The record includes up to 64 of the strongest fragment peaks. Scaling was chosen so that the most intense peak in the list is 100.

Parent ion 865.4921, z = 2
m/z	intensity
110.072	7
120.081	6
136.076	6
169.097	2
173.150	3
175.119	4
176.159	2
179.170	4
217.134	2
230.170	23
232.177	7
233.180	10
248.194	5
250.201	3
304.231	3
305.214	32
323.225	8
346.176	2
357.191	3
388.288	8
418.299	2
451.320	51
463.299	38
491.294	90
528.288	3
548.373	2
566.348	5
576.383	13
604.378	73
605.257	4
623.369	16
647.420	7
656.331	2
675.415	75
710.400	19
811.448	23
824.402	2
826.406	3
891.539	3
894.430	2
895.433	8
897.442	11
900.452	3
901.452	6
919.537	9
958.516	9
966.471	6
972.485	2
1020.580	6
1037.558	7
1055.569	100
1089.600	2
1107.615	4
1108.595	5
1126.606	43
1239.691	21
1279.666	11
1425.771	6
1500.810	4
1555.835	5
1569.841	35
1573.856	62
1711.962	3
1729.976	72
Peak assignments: 451.320: y1 +K[+304.2071] | 566.348: y2 +D | 623.369: y3 +G | 710.400: y4 +S | 811.448: y5 +T | 958.516: y6 +F | 1055.569: y7 +P | 528.288: y7++ | 1126.606: y8 +A | 1239.691: y9 +I | 491.294: b1 +[+304.2071]-W | 604.378: b2 +I | 675.415: b3 +A | 919.537: b5 +PF | 1020.580: b6 +T | 1107.615: b7 +S | 1279.666: b9 +GD | 1037.558: y7-H2O | 1108.595: y8-H2O | 1089.600: b7-H2O | 463.299: a1 | 576.383: a2 | 647.420: a3 | 891.539: a5 | 1729.976: p | 169.097: AP internal | 346.176: PFT internal | 605.257: PFTSGD internal | 120.081: imm. F | 305.214: whole tag
Peptide call: [+304.2071]-WIAPFTSGDK[+304.2071], near certain, 99%
Calculated mass: 1728.9696 Da | Mass error: +0.0 ppm | Explained intensity: 74% | Backbone bonds with an ion: 9 of 9 | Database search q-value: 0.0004 | Protein: Short-chain specific acyl-CoA dehydrogenase, mitochondrial (ACADS, A0A9F5IRZ8) | Location: 105-114 | Organism: Python bivittatus | Observed mass: 1728.970 Da

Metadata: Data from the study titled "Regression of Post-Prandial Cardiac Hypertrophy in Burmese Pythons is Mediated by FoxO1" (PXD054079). The analysed material came from Python bivittatus. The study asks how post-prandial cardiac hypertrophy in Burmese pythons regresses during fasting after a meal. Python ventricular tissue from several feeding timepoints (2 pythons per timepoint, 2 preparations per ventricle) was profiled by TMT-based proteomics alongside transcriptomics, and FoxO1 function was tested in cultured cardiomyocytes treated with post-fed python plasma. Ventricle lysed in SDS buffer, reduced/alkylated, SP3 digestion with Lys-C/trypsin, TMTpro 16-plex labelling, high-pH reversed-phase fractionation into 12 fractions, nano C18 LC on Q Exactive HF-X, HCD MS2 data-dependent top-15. Experimental condition: material: heart ventricle tissue; mixed: pooled feeding timepoints (TMT multiplex). Digestion was done with trypsin. These spectra were measured on Q Exactive HF-X. Charge deconvolution was applied to those fragments whose charge was readable.